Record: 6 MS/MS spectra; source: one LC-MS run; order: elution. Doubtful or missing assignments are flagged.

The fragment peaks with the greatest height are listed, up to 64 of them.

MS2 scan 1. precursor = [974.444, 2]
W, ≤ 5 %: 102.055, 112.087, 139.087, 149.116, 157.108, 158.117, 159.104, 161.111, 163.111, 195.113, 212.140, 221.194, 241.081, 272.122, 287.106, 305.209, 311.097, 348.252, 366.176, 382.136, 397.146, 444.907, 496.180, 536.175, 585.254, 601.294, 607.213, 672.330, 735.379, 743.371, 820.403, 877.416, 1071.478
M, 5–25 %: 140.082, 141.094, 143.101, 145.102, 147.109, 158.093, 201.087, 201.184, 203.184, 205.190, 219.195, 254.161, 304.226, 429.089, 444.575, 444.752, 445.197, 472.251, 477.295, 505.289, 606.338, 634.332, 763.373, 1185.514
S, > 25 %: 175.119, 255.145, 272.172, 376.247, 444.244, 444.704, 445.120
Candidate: (+304.21)-AEEEGGSD(-18.01)GSAAEAEPR [35%]; or (+304.21)-AEEEGGS(-18.01)DGSAAEAEPR [25%]; or (+304.21)-AEEEGGSDGS(-18.01)AAEAEPR [25%]
Fragment assignments, assuming the first: E immonium 102.055; R-NH3 immonium 112.087; y1-H2O 157.108; y1-NH3 158.093; y1 175.119; int AE 201.087; y2-H2O 254.161; y2-NH3 255.145; int AAE 272.122; y2 272.172; tag ion 305.209; a1 348.252; b1 376.247; y4 472.251; a2 477.295; b2 505.289; y5 601.294; a3 606.338; b3 634.332; y6 672.330; a4 735.379; y7 743.371; b4 763.373; b5 820.403; b6 877.416; y11 1071.478; y13 1185.514

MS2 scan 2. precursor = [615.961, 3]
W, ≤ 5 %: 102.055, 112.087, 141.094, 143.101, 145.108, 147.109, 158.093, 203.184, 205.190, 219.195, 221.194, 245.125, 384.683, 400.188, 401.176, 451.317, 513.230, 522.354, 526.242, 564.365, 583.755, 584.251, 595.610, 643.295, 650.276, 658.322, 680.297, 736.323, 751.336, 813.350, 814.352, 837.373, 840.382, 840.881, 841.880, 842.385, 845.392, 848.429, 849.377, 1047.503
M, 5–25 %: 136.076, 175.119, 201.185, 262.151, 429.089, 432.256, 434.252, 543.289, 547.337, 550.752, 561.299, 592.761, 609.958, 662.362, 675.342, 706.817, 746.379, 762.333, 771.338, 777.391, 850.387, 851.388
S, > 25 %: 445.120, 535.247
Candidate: unidentified

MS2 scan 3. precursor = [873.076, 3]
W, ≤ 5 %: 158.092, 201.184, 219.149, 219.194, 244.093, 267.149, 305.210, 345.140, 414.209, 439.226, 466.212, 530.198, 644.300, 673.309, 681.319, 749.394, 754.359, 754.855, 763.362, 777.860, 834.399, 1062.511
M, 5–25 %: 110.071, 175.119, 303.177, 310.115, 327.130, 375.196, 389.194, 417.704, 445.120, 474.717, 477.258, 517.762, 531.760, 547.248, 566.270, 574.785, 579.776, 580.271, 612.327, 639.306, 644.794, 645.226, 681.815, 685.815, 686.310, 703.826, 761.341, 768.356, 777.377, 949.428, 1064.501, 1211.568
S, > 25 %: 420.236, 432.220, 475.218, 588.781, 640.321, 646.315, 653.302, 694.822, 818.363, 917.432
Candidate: (+304.21)-N(+0.98)GYHGDLNETFFVGDVDEGAR [99%]
PTMs: an iTRAQ 8-plex tag on the N-terminus and deamidation on N1
Fragment assignments: H immonium 110.071; y1-NH3 158.092; y1 175.119; int NE 244.093; y3 303.177; tag ion 305.210; int HGD 310.115; int NET-H2O 327.130; int NET 345.140; b4++ 389.194; y4-H2O 414.209; b5++ 417.704; b1 420.236; y4 432.220; b6-H2O++ 466.212; b6++ 475.218; b2 477.258; b7++ 531.760; y5 547.248; b8-H2O++ 579.776; b8-NH3++ 580.271; b8++ 588.781; a3 612.327; b3 640.321; b9-H2O++ 644.300; b9-NH3++ 644.794; y6 646.315; b9++ 653.302; b10-H2O++ 694.822; b10++ 703.826; a4 749.394; y7 761.341; b11-H2O++ 768.356; b4 777.377; y8 818.363; b5 834.399; y9 917.432; b6 949.428; b7 1062.511; y10 1064.501; y11 1211.568

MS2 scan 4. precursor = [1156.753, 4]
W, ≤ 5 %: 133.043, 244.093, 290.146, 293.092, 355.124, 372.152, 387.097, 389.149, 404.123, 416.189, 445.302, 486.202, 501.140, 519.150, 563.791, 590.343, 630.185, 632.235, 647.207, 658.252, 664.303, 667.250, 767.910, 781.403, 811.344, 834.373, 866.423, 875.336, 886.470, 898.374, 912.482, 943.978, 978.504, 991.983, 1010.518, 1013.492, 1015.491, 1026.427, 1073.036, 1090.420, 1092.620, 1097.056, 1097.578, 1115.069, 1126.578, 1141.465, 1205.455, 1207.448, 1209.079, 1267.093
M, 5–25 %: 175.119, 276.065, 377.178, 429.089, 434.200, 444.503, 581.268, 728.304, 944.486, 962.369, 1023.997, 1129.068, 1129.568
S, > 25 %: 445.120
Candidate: (+304.21)-EGVM(+15.99)EFLLANHPLDC(+57.02)PIC(+57.02)DQGGEC(+57.02)DLQDQSM(+31.99)MFGSDR [45%]; or (+304.21)-EGVM(+15.99)EFLLANHPLDC(+57.02)PIC(+57.02)DQGGEC(+57.02)DLQDQSMM(+31.99)FGSDR [40%]
Fragment assignments, assuming the first: C(cam) immonium 133.043; y1 175.119; int GGE 244.093; y2 290.146; int QDQ 372.152; y3 377.178; int LDC(+57.02) 389.149; int C(+57.02)DQ 404.123; y4-H2O 416.189; y4 434.200; int PLDC(+57.02) 486.202; y5 581.268; b3 590.343; y11-H2O++ 658.252; b11++ 781.403; b5 866.423; y7 875.336; b13++ 886.470; b14++ 943.978; b14++ M+1 944.486; y8 962.369; b6 1013.492; b15-NH3++ 1015.491; b15++ 1023.997; y9 1090.420; b7 1126.578; b17++ 1129.068; b17++ M+1 1129.568; y10 1205.455; b18++ 1209.079

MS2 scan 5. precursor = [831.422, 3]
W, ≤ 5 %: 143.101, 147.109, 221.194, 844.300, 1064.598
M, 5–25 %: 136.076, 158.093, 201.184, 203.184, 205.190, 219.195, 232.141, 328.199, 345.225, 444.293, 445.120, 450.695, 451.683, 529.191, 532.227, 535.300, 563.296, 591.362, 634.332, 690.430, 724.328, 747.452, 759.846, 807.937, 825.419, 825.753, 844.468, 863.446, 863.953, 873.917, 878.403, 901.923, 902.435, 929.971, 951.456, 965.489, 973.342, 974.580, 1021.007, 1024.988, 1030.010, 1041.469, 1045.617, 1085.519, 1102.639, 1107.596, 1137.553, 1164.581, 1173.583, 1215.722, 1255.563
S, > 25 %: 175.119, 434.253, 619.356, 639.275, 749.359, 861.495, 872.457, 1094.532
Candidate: unidentified

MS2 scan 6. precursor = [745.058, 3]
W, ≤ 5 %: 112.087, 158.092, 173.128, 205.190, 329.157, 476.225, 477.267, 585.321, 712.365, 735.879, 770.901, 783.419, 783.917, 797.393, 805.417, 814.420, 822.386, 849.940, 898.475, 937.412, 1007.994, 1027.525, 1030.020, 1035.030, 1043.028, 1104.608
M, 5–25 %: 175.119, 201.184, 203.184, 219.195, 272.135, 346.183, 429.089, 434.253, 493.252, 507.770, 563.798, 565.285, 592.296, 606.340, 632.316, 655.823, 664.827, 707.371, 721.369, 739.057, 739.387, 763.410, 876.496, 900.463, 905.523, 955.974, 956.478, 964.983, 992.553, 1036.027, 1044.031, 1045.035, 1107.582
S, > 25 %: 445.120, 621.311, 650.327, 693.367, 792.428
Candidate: none found

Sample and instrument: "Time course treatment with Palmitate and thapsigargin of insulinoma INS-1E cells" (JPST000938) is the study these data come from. The sample derives from Rattus rattus. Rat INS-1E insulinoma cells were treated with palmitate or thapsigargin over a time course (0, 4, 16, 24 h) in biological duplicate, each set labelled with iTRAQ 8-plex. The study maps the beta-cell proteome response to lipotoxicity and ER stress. Sample conditions: material: INS-1E insulinoma cells; strain: INS-1E. Digestion was done with trypsin. The peptide ions were fragmented by HCD; the mass spectrometer was LTQ Orbitrap Velos.